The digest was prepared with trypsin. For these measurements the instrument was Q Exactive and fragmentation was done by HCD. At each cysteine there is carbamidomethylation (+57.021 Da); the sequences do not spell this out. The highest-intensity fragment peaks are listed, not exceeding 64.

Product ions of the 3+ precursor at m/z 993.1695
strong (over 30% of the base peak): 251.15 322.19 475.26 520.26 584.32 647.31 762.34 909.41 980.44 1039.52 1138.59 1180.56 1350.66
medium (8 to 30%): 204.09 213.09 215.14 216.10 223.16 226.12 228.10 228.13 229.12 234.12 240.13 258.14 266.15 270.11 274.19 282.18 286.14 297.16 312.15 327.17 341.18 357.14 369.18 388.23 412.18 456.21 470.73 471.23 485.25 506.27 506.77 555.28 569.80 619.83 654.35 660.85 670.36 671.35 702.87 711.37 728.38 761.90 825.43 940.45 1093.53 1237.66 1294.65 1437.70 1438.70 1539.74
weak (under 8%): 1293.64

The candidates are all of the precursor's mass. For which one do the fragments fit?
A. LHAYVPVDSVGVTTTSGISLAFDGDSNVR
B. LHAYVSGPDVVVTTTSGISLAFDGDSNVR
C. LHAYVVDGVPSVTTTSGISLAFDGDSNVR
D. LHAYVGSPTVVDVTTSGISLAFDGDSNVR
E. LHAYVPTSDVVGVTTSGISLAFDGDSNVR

The answer is B, LHAYVSGPDVVVTTTSGISLAFDGDSNVR. Matched ions (b and y): 19 for A, 26 for B, 19 for C, 18 for D and 16 for E.

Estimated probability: 99%
Peak labels: 647.31 y6 | 475.26 y4 | 980.44 y9 | 909.41 y8 | 1180.56 y11 | 251.15 b2 | 322.19 b3 | 584.32 b5 | 762.34 y7 | 520.26 b10(2+) | 1039.52 b10 | 1138.59 b11 | 1350.66 y13 | 1093.53 y10 | 569.80 b11(2+) | 213.09 int. PD | 1237.66 b12 | 940.45 b9 | 485.25 b4 | 1438.70 y14 isotope | 270.11 int. GPD | 1437.70 y14 | 471.23 int. HAYV | 234.12 b4-18(2+) | 357.14 int. SGPD | 470.73 b9(2+) | 728.38 b7 | 671.35 b6 | 240.13 int. SGI-18 | 825.43 b8 | 223.16 a2 | 258.14 int. SGI | 761.90 b15-18(2+) | 1294.65 y12 isotope | 711.37 b14-18(2+) | 341.18 int. VSGP | 660.85 b13-18(2+) | 388.23 y3 | 312.15 int. PDV | 369.18 int. GPDV | 274.19 y2 | 1293.64 y12